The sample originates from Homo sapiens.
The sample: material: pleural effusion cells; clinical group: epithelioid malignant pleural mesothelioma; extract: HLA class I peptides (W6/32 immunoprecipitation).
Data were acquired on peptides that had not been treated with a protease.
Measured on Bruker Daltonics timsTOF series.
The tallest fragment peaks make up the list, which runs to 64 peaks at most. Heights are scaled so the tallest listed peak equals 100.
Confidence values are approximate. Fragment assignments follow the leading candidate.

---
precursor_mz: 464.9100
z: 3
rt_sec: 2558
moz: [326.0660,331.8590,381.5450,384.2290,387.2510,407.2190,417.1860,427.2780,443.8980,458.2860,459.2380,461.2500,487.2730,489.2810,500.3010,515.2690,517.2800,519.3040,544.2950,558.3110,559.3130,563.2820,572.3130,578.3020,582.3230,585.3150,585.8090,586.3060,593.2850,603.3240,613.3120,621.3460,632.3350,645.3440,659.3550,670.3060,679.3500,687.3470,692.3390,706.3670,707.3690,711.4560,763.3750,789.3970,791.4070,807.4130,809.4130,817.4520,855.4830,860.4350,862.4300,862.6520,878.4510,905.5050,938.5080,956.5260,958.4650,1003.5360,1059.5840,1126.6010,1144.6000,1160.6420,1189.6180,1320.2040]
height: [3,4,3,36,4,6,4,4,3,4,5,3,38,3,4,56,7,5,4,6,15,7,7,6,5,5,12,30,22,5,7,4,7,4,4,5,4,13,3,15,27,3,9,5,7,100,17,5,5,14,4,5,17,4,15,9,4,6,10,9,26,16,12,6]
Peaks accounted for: 593.29 y4 | 706.37 y5 +L | 807.41 y6 +T | 878.45 y7 +A | 384.23 b3 +RLN | 515.27 b4 +M | 586.31 b5 +A | 687.35 b6 +T | 956.53 b8 +LR | 544.30 b9²⁺ +M | 789.40 y6-H2O | 860.44 y7-H2O | 938.51 b8-H2O | 585.81 b10-H2O²⁺ | 487.27 a4 | 558.31 a5 | 659.36 a6 | 459.24 parent-NH3³⁺
Top hit: RLNMATLRMTW (confidence 99%)
Chemical formula: C60H101N19O15S2
Calculated mass: 1391.7166 Da
Error: -6.0 ppm
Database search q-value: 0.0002
From protein: ATP-dependent RNA helicase A (DHX9, Q08211)
Residues: 944-954
Observed mass: 1391.708 Da
Order taken from the database: R1-N3, T10-W11